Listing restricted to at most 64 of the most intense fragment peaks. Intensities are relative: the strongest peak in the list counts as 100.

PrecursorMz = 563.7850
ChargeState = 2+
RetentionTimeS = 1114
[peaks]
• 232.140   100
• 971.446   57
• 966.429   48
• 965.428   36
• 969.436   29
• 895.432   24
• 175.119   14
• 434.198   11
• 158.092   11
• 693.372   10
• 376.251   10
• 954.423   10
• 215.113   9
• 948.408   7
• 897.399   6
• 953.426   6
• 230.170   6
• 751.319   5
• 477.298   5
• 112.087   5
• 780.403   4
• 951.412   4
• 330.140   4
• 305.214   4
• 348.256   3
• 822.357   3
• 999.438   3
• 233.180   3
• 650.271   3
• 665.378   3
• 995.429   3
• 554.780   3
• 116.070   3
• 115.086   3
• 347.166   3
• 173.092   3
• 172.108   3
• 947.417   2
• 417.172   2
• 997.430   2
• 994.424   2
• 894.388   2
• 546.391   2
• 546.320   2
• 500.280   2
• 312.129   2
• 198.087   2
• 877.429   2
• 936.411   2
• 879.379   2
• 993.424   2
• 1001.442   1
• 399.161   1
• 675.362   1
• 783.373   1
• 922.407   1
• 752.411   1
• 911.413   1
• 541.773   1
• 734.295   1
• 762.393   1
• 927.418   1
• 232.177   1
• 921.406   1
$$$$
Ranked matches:
1) (tmtpro)-ATSESDGR 99%
Molecular formula: C38[13C]7H76N12[15N]2O19
Calculated mass: 1125.5587 Da
Precursor error: -2.9 ppm
Protein match: Oxysterol-binding protein-related protein 8 (OSBPL8, Q9BZF1)
Species: Homo sapiens
Observed mass: 1125.555 Da
Stretches of unproven order: S3-E4
Fragment ions: [(175.119, "y(1)"), (232.140, "y(2)"), (347.166, "y(3)"), (434.198, "y(4)"), (650.271, "y(6)"), (751.319, "y(7)"), (376.251, "b(1)"), (477.298, "b(2)"), (693.372, "b(4)"), (780.403, "b(5)"), (895.432, "b(6)"), (158.092, "y(1)-NH3"), (215.113, "y(2)-NH3"), (330.140, "y(3)-NH3"), (417.172, "y(4)-NH3"), (734.295, "y(7)-NH3"), (546.320, "b(3)-H2O"), (675.362, "b(4)-H2O"), (762.393, "b(5)-H2O"), (348.256, "a(1)"), (665.378, "a(4)"), (752.411, "a(5)"), (554.780, "prec-H2O++"), (112.087, "R-NH3 immonium"), (305.214, "cleaved tag")]

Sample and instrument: The sample under study is from Homo sapiens. The digestion used trypsin. Data were collected with HCD fragmentation on Orbitrap Exploris 480.